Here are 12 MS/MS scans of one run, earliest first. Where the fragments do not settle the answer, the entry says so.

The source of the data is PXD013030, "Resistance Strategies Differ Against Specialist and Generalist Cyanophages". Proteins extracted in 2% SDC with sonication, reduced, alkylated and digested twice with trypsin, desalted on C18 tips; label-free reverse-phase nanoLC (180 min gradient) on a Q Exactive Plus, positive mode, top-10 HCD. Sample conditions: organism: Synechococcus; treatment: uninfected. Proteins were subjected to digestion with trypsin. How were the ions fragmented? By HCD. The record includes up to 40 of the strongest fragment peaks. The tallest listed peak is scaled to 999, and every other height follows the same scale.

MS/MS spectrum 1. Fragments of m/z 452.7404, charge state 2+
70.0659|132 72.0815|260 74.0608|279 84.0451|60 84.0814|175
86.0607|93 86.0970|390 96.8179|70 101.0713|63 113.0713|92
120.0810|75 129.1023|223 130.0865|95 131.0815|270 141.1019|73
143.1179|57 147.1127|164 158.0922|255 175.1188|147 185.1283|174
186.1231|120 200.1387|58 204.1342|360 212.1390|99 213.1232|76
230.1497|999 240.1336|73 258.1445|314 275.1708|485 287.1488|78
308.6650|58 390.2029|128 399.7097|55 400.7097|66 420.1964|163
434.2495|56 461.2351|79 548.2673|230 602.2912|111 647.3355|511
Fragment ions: no assignments
Peptide call: not identified

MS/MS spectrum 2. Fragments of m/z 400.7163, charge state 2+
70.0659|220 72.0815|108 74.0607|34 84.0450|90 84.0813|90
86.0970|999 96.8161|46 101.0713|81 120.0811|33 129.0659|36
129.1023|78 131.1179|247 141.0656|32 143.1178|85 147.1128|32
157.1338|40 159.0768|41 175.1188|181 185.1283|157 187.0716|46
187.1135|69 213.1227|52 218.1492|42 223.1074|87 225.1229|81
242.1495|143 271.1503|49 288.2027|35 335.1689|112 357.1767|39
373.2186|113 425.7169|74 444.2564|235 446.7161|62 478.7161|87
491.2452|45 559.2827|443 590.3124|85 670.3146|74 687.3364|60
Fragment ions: no assignments
Peptide call: not identified

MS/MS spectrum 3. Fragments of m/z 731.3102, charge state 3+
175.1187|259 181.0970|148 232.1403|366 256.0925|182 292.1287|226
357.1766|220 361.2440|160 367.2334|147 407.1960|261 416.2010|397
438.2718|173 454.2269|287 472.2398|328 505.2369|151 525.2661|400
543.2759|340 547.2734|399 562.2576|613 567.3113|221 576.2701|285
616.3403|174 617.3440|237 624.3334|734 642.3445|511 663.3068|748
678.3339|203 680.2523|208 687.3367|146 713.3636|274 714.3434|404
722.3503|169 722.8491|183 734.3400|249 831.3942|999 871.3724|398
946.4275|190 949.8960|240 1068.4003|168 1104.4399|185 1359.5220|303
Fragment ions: no assignments
Peptide call: unknown

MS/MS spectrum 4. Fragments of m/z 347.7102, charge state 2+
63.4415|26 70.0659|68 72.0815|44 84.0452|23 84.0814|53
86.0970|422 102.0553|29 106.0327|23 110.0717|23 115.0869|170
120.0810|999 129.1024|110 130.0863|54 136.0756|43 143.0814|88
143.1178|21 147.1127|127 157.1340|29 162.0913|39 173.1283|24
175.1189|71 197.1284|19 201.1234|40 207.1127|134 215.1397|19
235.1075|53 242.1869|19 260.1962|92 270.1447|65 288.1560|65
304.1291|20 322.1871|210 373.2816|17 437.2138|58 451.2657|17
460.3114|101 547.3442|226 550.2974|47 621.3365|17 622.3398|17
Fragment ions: no assignments
Peptide call: no peptide assigned

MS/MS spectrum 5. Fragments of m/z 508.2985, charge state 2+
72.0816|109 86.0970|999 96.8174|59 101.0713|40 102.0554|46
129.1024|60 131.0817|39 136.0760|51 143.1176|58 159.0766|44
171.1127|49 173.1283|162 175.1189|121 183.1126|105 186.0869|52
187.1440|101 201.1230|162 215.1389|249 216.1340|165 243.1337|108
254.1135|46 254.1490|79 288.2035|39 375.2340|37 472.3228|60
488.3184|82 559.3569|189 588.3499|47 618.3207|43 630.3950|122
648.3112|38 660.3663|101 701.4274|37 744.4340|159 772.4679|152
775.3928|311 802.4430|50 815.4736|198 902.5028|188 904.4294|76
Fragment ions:
175.1189: y1+ +R
630.3950: y6+
744.4340: y7+ +N
815.4736: y8+ +A
201.1230: b2+ +SL
183.1126: b2-H2O+
254.1490: b3-H2O+
173.1283: a2+
143.1176: int GL-CO
171.1127: int GL
186.0869: int AN
187.1440: int LT-CO
215.1389: int LT
86.0970: imm. L/I
Peptide call: SLANGLTIAR - 0.85; else other - 0.15
Elemental formula: C43H78N14O14
Explained intensity: 54%
Cleavages seen: 4 of 9
Order not shown by the fragments: S1-L2, G5-A9

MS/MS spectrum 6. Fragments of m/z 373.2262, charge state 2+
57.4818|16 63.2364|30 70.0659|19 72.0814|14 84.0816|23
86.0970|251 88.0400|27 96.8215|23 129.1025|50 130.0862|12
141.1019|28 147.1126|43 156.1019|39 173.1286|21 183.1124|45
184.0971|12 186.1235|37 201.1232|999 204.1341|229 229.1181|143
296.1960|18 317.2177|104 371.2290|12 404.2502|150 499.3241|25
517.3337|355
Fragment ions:
147.1126: y1+ +K
204.1341: y2+ +G
317.2177: y3+ +I
404.2502: y4+ +S
517.3337: y5+ +L
229.1181: b2+ +DI
129.1025: y1-H2O+
130.0862: y1-NH3+
186.1235: y2-H2O+
499.3241: y5-H2O+
88.0400: a1+
201.1232: a2+
371.2290: int LSIG
84.0816: imm. K-NH3
86.0970: imm. L/I
Peptide call: DILSIGK - 0.90
Elemental formula: C33H60N8O11
Explained intensity: 90%
Cleavages seen: 5 of 6
Order not shown by the fragments: D1-I2

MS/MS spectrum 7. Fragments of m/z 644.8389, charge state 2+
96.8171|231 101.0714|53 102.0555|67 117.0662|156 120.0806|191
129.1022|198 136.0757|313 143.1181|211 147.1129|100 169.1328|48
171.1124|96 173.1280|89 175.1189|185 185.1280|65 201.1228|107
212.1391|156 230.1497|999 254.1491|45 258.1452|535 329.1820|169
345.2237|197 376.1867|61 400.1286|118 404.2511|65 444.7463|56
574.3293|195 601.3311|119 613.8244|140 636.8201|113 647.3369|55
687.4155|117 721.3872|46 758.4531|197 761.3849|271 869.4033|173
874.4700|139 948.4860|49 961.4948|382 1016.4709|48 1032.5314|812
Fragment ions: no assignments
Peptide call: no reliable match

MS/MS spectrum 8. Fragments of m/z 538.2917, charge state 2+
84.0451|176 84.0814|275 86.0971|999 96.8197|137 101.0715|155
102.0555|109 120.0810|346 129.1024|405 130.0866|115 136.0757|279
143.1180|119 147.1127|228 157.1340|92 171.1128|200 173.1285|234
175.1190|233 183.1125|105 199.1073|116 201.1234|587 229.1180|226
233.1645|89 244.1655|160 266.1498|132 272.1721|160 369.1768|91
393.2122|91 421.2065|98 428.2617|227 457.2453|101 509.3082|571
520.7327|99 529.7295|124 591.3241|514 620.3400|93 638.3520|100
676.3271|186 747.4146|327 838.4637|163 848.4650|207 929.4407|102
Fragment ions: no assignments
Peptide call: not identified

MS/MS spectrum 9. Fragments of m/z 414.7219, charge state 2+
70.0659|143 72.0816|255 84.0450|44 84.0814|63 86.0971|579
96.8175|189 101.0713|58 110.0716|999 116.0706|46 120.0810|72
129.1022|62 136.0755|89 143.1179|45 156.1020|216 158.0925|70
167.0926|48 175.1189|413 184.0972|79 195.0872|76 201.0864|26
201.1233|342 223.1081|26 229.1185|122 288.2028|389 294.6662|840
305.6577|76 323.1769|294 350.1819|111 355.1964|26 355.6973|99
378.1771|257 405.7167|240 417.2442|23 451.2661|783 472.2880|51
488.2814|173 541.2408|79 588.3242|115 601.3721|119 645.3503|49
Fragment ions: no assignments
Peptide call: none found

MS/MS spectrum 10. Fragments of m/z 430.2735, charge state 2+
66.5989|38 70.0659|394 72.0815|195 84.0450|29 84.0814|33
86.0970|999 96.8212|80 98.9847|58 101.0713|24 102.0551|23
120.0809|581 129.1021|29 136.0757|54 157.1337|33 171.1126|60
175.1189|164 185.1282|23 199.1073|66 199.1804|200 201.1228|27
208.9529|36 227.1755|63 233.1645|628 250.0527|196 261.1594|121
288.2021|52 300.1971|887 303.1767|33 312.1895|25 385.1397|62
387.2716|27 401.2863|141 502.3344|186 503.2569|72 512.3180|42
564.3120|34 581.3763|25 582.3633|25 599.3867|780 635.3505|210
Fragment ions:
175.1189: y1+ +R
288.2021: y2+ +I
401.2863: y3+ +L
502.3344: y4+ +T
599.3867: y5+ +P
300.1971: y5++
261.1594: b2+ +LF
581.3763: y5-H2O+
582.3633: y5-NH3+
233.1645: a2+
171.1126: int PT-CO
199.1073: int PT
199.1804: int LI-CO
227.1755: int LI
312.1895: int PTL
70.0659: imm. P
86.0970: imm. L/I
120.0809: imm. F
Peptide call: LFPTLIR - 0.80; else other - 0.20

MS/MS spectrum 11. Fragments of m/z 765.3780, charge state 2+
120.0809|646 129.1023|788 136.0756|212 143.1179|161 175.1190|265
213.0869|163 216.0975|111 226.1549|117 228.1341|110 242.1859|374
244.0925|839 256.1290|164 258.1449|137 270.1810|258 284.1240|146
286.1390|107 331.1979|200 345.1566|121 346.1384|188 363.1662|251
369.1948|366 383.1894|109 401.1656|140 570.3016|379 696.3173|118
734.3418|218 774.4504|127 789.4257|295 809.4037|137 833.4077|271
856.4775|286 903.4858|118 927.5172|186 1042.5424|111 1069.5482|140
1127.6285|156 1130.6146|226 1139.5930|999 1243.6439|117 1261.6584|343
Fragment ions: no assignments
Peptide call: no peptide assigned

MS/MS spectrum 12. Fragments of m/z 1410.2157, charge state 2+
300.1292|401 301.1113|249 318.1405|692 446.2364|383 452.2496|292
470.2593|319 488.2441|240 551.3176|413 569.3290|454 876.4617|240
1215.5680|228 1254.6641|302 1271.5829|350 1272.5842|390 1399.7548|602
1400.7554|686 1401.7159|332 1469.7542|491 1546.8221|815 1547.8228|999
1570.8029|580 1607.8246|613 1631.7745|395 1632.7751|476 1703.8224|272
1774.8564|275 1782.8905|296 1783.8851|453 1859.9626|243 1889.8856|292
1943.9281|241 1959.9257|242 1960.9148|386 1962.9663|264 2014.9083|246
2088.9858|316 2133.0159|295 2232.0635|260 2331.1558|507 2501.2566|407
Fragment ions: no assignments
Peptide call: no peptide assigned